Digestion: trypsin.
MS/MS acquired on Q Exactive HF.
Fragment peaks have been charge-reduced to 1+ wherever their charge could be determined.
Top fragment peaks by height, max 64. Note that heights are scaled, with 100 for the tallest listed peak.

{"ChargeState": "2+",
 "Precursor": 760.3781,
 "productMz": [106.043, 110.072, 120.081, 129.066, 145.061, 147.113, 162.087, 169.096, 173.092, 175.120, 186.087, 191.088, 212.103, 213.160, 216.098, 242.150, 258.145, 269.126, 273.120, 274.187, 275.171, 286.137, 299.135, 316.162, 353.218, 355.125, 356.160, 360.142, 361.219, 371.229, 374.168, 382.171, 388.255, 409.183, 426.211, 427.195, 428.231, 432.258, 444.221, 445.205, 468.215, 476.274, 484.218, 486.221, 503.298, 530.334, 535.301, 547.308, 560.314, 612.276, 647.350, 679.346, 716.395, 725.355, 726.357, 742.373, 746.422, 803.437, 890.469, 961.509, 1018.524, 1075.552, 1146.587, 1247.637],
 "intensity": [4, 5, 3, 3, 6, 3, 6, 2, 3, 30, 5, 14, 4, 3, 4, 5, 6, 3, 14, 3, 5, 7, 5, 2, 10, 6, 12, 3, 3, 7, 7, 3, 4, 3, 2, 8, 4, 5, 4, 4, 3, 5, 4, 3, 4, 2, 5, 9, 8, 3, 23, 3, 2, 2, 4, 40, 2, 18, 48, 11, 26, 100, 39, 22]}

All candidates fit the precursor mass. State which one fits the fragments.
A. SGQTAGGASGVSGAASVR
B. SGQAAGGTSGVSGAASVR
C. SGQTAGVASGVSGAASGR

Candidate A.

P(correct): 99%
Identified fragments:
175.120	y1
274.187	y2
361.219	y3
432.258	y4
503.298	y5
560.314	y6
647.350	y7
746.422	y8
803.437	y9
890.469	y10
961.509	y11
1018.524	y12
1075.552	y13
1146.587	y14
1247.637	y15
145.061	b2
273.120	b3
374.168	b4
445.205	b5
679.346	y16-H2O^2
356.160	b4-H2O
427.195	b5-H2O
484.218	b6-H2O
612.276	b8-H2O
129.066	internal AG
173.092	internal TA
186.087	internal GQ
216.098	internal GAS
258.145	internal ASV